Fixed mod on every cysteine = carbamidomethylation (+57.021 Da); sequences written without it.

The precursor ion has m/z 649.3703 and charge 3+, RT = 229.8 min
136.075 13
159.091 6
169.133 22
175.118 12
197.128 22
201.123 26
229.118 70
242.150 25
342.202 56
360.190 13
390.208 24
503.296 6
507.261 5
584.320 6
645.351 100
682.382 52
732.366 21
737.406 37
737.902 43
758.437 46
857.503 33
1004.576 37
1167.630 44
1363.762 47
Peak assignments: 136.08 = Imm-Y; 169.13 = PV-CO internal; 175.12 = y1; 197.13 = PV internal; 201.12 = a2; 229.12 = b2; 242.15 = LQ internal; 342.20 = b3; 360.19 = PVY internal; 507.26 = PVYF internal; 584.32 = y9(2+); 645.35 = y5; 682.38 = y11(2+); 737.90 = y12-NH3(2+); 758.44 = y6; 857.50 = y7; 1004.58 = y8; 1167.63 = y9; 1363.76 = y11
Possible sequences:
- IDILQPVYFVLPNMKR [99%]
Modified residues: none
Calculated mass: 1945.0859 Da
Precursor mass error: +1.6 ppm
Explained intensity: 88%
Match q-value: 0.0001
From protein: Phenylalanine-4-hydroxylase (phhA, Q88EH3)
Protein positions: 215-230
Species: Pseudomonas putida
Observed mass: 1945.089 Da
Order not fixed by the main ion series: I1-D2, L4-Q5, P6-V7, P12-K15

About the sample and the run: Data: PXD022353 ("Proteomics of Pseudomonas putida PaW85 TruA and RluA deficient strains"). Species of origin: Pseudomonas putida KT2440. Recorded for this sample: strain: PaW85 (KT2440 isogenic); material: whole cells; genotype: truA deletion; medium: M9 glucose + casamino acids; time: mid-log phase. Proteins were cut into peptides with trypsin. The peptides were measured on LTQ Orbitrap XL.